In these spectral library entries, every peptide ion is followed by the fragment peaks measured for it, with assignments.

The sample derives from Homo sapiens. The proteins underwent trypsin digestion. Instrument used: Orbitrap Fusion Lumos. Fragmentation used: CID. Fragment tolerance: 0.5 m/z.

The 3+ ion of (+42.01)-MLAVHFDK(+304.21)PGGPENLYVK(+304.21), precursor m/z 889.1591
358.2 → 27 <b(3)>,
451.3 → 47 <y(1)>,
550.4 → 33 <y(2)>,
594.3 → 28 <b(5)>,
644.8 → 33,
645.3 → 47 <b(8) 2+>,
689.9 → 24,
713.5 → 48 <y(3)>,
737.0 → 22,
737.4 → 60 <y(14) 3+>,
737.8 → 37,
750.9 → 21,
826.5 → 24 <y(4)>,
832.0 → 31,
856.4 → 40 <b(7)>,
857.4 → 31,
905.6 → 21 <y(11) 2+>,
906.1 → 62,
963.5 → 40 <y(12) 2+>,
964.2 → 21,
977.5 → 66 <b(15) 2+>,
978.0 → 23,
1037.3 → 100,
1059.0 → 30 <b(16) 2+>,
1059.5 → 22,
1105.6 → 55,
1106.1 → 43,
1108.5 → 35 <b(17) 2+>,
1109.1 → 34,
1253.7 → 30,
1254.2 → 27,
1254.6 → 21,
1255.2 → 32,
1255.6 → 26,
1256.1 → 50,
1256.7 → 39,
1288.7 → 29 <b(8)>,
1289.7 → 22 <b(8) 13C>,
1377.8 → 39 <y(10)>,
1378.7 → 57
Assignment confidence: confident

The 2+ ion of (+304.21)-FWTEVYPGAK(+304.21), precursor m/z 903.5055
418.4 → 17,
451.4 → 47 <y(1)>,
452.4 → 25,
676.5 → 100 <y(4)>,
677.4 → 23 <y(4) 13C>,
839.4 → 49 <y(5)>,
840.5 → 27,
868.3 → 54 <b(4)>,
868.7 → 33,
877.1 → 36,
877.6 → 24,
878.5 → 22,
878.9 → 18,
879.6 → 28,
880.4 → 18,
882.3 → 36,
882.7 → 21,
883.1 → 22,
894.5 → 29 <precursor-H2O 2+>,
926.5 → 17,
927.6 → 24,
938.6 → 19 <y(6)>,
967.6 → 62 <b(5)>,
1017.0 → 17,
1041.9 → 23,
1044.5 → 22,
1113.6 → 18,
1130.5 → 73 <b(6)>,
1131.6 → 44 <b(6) 13C>,
1274.8 → 19,
1354.8 → 32 <y(9)>,
1355.7 → 46 <b(9)>,
1388.7 → 23,
1644.8 → 18,
1645.9 → 39,
1646.8 → 28,
1648.9 → 32,
1649.9 → 34,
1651.0 → 22,
1651.9 → 19
Assignment confidence: confident

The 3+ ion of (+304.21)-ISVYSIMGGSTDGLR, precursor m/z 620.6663
345.2 → 6 <y(3)>,
418.8 → 15,
427.8 → 8 <b(5) 2+>,
447.2 → 10 <y(9) 2+>,
451.3 → 8,
460.2 → 15 <y(4)>,
465.8 → 7,
475.3 → 72,
475.9 → 19,
484.4 → 71 <b(6) 2+>,
550.0 → 100 <b(7) 2+>,
561.3 → 18 <y(5)>,
578.5 → 77 <b(8) 2+>,
604.4 → 5 <b(3)>,
606.3 → 5,
606.7 → 12,
607.2 → 35 <b(9) 2+>,
608.6 → 46,
609.0 → 60,
648.3 → 28 <y(6)>,
650.3 → 23 <b(10) 2+>,
650.9 → 9,
691.9 → 12 <b(11)-H2O 2+>,
692.4 → 16,
705.3 → 37 <y(7)>,
706.3 → 7 <y(7) 13C>,
744.3 → 16 <y(8)-H2O>,
762.4 → 80 <y(8)>,
763.4 → 22 <y(8) 13C>,
767.5 → 5 <b(4)>,
774.3 → 5,
787.0 → 19 <b(13) 2+>,
836.4 → 11 <b(5)-H2O>,
843.5 → 16 <b(14) 2+>,
844.0 → 8,
854.5 → 7 <b(5)>,
893.4 → 26 <y(9)>,
894.3 → 13 <y(9) 13C>,
929.6 → 6,
967.5 → 17 <b(6)>
Assignment confidence: confident